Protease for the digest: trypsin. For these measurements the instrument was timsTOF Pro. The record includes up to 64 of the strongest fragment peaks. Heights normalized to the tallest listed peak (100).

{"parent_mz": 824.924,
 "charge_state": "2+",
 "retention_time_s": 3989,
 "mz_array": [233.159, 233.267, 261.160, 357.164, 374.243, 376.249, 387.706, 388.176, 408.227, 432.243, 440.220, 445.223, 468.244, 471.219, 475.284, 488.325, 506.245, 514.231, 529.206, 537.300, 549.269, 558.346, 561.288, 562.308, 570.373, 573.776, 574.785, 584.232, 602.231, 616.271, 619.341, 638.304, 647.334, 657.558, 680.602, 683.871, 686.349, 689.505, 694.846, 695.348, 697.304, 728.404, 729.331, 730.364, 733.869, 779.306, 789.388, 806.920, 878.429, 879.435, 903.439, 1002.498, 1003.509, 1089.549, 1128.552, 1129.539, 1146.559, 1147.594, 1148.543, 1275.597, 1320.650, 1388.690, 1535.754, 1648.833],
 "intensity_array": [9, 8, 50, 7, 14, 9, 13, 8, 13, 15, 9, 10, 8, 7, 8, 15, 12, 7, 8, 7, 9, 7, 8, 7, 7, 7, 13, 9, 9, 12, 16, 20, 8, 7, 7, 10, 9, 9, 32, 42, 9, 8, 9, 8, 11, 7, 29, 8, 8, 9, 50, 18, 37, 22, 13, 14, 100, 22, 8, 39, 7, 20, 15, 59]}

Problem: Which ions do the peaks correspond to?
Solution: 432.24 (y4), 561.29 (y5 +E), 789.39 (y7 +DL), 903.44 (y8 +N), 1002.50 (y9 +V), 1089.55 (y10 +S), 1146.56 (y11 +G), 573.78 (y11++), 1275.60 (y12 +E), 638.30 (y12++), 1388.69 (y13 +L), 694.85 (y13++), 1535.75 (y14 +F), 261.16 (b2 +LF), 374.24 (b3 +L), 647.33 (b6 +EGS), 1128.55 (y11-H2O), 1129.54 (y11-NH3), 728.40 (b7-H2O), 619.34 (a6), 1648.83 (parent), 695.35 (y13++ 13C)

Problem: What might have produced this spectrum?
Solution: LFLEGSVNDLESPTK - very high, 99%

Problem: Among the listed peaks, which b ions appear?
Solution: b2, b3 and b6.

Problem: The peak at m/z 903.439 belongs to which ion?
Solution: m/z: 903.439 | Ion: y8 | Description: the last 8 residues (NDLESPTK), charge 1+

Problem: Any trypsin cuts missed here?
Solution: No missed sites.

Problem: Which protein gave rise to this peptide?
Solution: Dual oxidase maturation factor 2 (DUOXA2, A0AAA9TX66), residues 288 to 302.